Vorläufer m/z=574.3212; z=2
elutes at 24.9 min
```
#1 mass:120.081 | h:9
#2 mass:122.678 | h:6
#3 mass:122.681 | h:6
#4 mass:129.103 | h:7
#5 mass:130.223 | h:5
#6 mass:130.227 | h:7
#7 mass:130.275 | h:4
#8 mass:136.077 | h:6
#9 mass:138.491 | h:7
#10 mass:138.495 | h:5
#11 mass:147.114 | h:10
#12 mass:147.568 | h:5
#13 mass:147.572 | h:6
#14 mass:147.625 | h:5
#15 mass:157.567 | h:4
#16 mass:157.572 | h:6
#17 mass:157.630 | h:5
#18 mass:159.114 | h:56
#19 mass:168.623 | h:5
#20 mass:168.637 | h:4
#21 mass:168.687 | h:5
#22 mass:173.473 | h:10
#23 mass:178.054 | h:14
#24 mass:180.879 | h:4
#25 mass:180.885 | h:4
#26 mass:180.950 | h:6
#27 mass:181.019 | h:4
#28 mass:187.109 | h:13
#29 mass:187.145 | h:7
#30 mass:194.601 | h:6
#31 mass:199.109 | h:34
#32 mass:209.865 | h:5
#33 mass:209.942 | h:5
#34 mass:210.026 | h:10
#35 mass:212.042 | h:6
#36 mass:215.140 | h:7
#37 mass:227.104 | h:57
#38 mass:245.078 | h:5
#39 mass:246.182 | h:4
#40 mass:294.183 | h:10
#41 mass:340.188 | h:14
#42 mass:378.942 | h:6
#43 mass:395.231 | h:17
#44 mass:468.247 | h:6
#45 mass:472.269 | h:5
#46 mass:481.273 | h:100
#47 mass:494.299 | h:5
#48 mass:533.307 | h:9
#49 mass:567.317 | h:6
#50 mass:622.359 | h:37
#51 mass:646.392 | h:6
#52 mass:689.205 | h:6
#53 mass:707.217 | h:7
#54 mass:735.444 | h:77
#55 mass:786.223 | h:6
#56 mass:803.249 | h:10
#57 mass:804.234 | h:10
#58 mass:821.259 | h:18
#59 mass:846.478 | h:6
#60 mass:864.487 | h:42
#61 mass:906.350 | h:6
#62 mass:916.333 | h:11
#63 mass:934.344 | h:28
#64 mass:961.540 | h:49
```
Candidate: SVPELGAVTFK (firm)
Mods: none
Precursor error: -0.5 ppm
Bond coverage: 8 of 10
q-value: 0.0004
Observed mass: 1146.628 Da
Residues whose order the peaks leave open: S1-V2, G6-A7
Labelled peaks: 120.081 imm(F); 129.103 y1-H2O+; 147.114 y1+; 159.114 a2+; 187.109 b2+; 199.109 internal-PE-CO; 227.104 internal-PE; 294.183 y2+; 340.188 internal-PEL; 395.231 y3+; 468.247 internal-PELGA; 472.269 y9-H2O++; 481.273 y9++; 494.299 y4+; 567.317 internal-PELGAV; 622.359 y6+; 735.444 y7+; 846.478 y8-H2O+; 864.487 y8+; 961.540 y9+

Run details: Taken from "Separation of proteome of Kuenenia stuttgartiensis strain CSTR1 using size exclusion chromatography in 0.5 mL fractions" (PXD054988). Sample organism: Candidatus Kuenenia stuttgartensis. Recorded for this sample: run type: fraction series; strain: CSTR1; material: cell extract; extract: size exclusion fraction F4 (0.5 mL); fraction: F4. Proteins were subjected to digestion with trypsin. Instrument: Orbitrap Fusion, HCD.